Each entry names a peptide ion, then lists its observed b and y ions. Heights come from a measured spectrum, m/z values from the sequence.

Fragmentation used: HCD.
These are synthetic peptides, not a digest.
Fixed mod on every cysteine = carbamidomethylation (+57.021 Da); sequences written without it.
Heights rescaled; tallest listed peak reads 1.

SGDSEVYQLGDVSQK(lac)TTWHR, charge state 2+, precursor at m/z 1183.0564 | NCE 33
mass=145.061; height=0.036; ann=b2
mass=175.119; height=0.263; ann=y1
mass=260.088; height=0.157; ann=b3
mass=312.178; height=0.277; ann=y2
mass=347.120; height=0.112; ann=b4
mass=476.162; height=0.384; ann=b5
mass=498.257; height=0.183; ann=y3
mass=575.231; height=0.249; ann=b6
mass=599.305; height=0.179; ann=y4
mass=700.353; height=0.199; ann=y5
mass=738.294; height=0.136; ann=b7
mass=750.384; height=0.046; ann=y12 2+
mass=866.353; height=0.080; ann=b8
mass=895.945; height=0.072; ann=y14 2+
mass=900.469; height=0.220; ann=y6
mass=979.437; height=0.063; ann=b9
mass=1028.527; height=0.127; ann=y7
mass=1115.559; height=0.537; ann=y8
mass=1214.628; height=0.396; ann=y9
mass=1329.655; height=0.190; ann=y10
mass=1386.676; height=1.000; ann=y11
mass=1499.760; height=0.550; ann=y12
mass=1627.819; height=0.254; ann=y13
mass=1790.882; height=0.322; ann=y14
mass=1889.950; height=0.056; ann=y15

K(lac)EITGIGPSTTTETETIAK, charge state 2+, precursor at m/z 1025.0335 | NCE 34
mass=147.113; height=0.088; ann=y1
mass=218.150; height=0.091; ann=y2
mass=330.166; height=0.775; ann=b2
mass=432.282; height=0.078; ann=y4
mass=443.250; height=0.394; ann=b3
mass=544.298; height=0.087; ann=b4
mass=561.324; height=0.070; ann=y5
mass=601.319; height=0.297; ann=b5
mass=662.372; height=0.169; ann=y6
mass=714.403; height=0.057; ann=b6
mass=892.462; height=0.073; ann=y8
mass=993.510; height=0.083; ann=y9
mass=1181.590; height=0.132; ann=y11
mass=1278.642; height=0.397; ann=y12
mass=1335.664; height=1.000; ann=y13
mass=1448.748; height=0.171; ann=y14
mass=1505.769; height=0.266; ann=y15
mass=1606.817; height=0.179; ann=y16

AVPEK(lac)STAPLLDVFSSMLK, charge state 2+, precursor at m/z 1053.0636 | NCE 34
mass=147.113; height=0.176; ann=y1
mass=478.269; height=0.108; ann=y4
mass=565.301; height=0.169; ann=y5
mass=712.370; height=0.276; ann=y6
mass=811.438; height=0.157; ann=y7
mass=926.465; height=0.113; ann=y8
mass=1039.549; height=0.145; ann=y9
mass=1249.686; height=1.000; ann=y11
mass=1320.723; height=0.178; ann=y12
mass=1421.771; height=0.199; ann=y13
mass=1508.803; height=0.296; ann=y14

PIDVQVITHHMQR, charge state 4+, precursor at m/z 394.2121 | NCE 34
mass=175.119; height=0.642; ann=y1
mass=211.144; height=0.309; ann=b2
mass=286.142; height=0.148; ann=y4 2+
mass=303.178; height=0.125; ann=y2
mass=326.171; height=0.916; ann=b3
mass=354.672; height=0.510; ann=y5 2+
mass=405.195; height=0.282; ann=y6 2+
mass=425.239; height=0.327; ann=b4
mass=434.218; height=0.416; ann=y3
mass=461.737; height=0.138; ann=y7 2+
mass=511.272; height=0.043; ann=y8 2+
mass=553.298; height=0.164; ann=b5
mass=571.277; height=1.000; ann=y4
mass=708.336; height=0.263; ann=y5
mass=809.384; height=0.205; ann=y6

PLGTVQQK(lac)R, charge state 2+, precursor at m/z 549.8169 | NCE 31
mass=175.119; height=0.248; ann=y1
mass=211.144; height=0.347; ann=b2
mass=268.166; height=0.139; ann=b3
mass=316.180; height=0.025; ann=y4 2+
mass=365.714; height=0.028; ann=y5 2+
mass=369.213; height=0.127; ann=b4
mass=375.235; height=0.053; ann=y2
mass=444.749; height=0.009; ann=y7 2+
mass=468.282; height=0.020; ann=b5
mass=501.291; height=0.034; ann=y8 2+
mass=503.294; height=0.083; ann=y3
mass=631.352; height=0.246; ann=y4
mass=730.421; height=0.166; ann=y5
mass=831.468; height=0.084; ann=y6
mass=888.490; height=1.000; ann=y7
mass=924.515; height=0.004; ann=b8
mass=1001.574; height=0.281; ann=y8

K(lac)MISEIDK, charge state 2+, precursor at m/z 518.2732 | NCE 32
mass=147.113; height=0.463; ann=y1
mass=262.140; height=0.356; ann=y2
mass=266.644; height=0.017; ann=b4 2+
mass=331.165; height=0.010; ann=b5 2+
mass=332.164; height=0.339; ann=b2
mass=375.224; height=0.176; ann=y3
mass=445.248; height=0.107; ann=b3
mass=504.266; height=0.116; ann=y4
mass=532.280; height=0.053; ann=b4
mass=591.298; height=0.543; ann=y5
mass=661.323; height=0.016; ann=b5
mass=704.383; height=1.000; ann=y6
mass=774.407; height=0.038; ann=b6
mass=835.423; height=0.316; ann=y7
mass=889.434; height=0.008; ann=b7